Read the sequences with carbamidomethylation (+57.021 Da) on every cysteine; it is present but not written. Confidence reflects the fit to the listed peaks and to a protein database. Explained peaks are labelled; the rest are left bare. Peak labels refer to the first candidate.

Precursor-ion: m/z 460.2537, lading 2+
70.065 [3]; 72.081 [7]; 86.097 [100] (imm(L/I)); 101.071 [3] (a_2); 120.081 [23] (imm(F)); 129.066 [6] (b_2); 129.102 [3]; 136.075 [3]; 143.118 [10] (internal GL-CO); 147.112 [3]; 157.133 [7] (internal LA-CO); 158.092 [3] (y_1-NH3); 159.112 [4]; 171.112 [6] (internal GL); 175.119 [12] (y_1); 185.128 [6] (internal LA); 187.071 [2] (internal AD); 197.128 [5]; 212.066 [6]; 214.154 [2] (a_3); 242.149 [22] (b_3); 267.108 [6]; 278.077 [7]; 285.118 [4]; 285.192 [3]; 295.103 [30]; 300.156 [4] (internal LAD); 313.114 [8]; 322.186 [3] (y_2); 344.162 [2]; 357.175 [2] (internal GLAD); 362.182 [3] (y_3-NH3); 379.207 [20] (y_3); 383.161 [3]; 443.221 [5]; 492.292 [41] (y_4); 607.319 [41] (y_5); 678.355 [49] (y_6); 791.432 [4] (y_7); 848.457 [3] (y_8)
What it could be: {"AGLADLGFR": "99%"}
Calculated monoisotopic mass: 918.4923 Da
Mass error: +0.6 ppm
Explained intensity: 78%
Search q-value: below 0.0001
Protein match: Alpha-1,4 glucan phosphorylase (SMACR_09126, A0A8S8ZGG3)
Precursor neutral mass: 918.493 Da

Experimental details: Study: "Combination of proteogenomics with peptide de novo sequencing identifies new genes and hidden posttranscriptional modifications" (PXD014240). Source species: Sordaria macrospora. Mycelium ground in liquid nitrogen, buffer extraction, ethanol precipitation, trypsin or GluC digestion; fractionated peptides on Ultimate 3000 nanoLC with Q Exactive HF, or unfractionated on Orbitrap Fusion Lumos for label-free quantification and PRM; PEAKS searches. Sample details: strain: R19027 (wild type); genotype: wild type; genome: PRJNA391581; material: mycelium; time: 7 days; medium: BMM liquid medium; method: trypsin digestion, pH 8. Protein cleavage by trypsin.